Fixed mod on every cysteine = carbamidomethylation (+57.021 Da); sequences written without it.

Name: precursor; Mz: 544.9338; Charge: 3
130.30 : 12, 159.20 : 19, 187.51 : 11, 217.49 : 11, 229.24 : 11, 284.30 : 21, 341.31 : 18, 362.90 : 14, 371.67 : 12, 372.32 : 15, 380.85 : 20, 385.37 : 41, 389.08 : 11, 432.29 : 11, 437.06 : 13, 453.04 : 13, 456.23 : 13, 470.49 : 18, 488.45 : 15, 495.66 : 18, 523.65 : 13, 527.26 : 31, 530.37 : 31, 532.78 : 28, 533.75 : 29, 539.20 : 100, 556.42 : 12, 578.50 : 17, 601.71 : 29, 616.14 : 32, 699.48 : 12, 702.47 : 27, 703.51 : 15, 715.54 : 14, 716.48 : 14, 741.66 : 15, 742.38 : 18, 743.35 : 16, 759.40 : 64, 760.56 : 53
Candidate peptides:
#1 QGDTGDWIGTFLGHK at M+1	90%
#2 SRSTSQLSQTESGHK	5%
The evidence is split between these peptides.
PTMs: none
Explained intensity: 24%
Precursor neutral mass: 1631.780 Da (M+1 peak)
Residues whose order the peaks leave open: Q1-T4, G5-W7, T10-L12, H14-K15
Matched peaks (best match): W immonium 159.20, y2 284.30, y3 341.31, y8(2+) 437.06, y11(2+) 616.14, y6 702.47, y6+i 703.51, y7 759.40

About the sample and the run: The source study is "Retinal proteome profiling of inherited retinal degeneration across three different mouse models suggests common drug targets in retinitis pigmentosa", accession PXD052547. Taxonomy: Mus musculus. Sample details: material: retina; genotype: RhoP23H/WT heterozygous; health: retinitis pigmentosa model (autosomal dominant). Digestion enzyme: trypsin. Tandem mass spectra were obtained on Orbitrap Fusion Lumos by means of HCD fragmentation. The fragment scans are low resolution (about ±0.5 m/z).